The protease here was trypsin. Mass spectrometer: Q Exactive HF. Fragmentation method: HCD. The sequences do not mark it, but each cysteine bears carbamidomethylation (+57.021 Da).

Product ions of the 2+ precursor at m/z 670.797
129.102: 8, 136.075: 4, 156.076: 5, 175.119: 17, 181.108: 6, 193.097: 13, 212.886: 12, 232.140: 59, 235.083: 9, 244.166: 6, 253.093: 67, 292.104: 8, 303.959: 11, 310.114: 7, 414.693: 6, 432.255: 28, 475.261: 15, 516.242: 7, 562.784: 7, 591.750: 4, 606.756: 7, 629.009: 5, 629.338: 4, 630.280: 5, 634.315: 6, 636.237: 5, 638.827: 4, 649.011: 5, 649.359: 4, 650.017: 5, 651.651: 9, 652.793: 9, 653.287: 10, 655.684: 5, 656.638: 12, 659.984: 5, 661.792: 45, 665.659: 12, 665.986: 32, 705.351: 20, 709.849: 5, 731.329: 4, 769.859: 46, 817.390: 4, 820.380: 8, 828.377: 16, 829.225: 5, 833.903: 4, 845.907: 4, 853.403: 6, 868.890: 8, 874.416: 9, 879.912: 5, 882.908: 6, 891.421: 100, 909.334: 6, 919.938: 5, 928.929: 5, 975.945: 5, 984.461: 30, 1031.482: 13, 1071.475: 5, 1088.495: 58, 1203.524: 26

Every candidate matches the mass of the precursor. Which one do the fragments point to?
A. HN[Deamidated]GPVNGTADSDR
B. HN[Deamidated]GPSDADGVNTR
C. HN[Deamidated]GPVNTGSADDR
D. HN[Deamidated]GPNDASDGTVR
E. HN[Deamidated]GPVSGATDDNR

HN[Deamidated]GPNDASDGTVR, option D.

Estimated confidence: firm, 99%
Assigned peaks:
| m/z | ion |
|---|---|
| 253.093 | b2 |
| 1088.495 | y11 |
| 661.792 | p-H2O(2+) |
| 432.255 | y4 |
| 1203.524 | y12 |
| 705.351 | y7 |
| 175.119 | y1 |
| 1031.482 | y10 |
| 235.083 | b2-H2O |
| 292.104 | b3-H2O |
| 820.380 | y8 |
| 516.242 | y10(2+) |
| 310.114 | b3 |
| 634.315 | y6 |
| 909.334 | b9 |
| 636.237 | b6 |
| 1071.475 | y11-NH3 |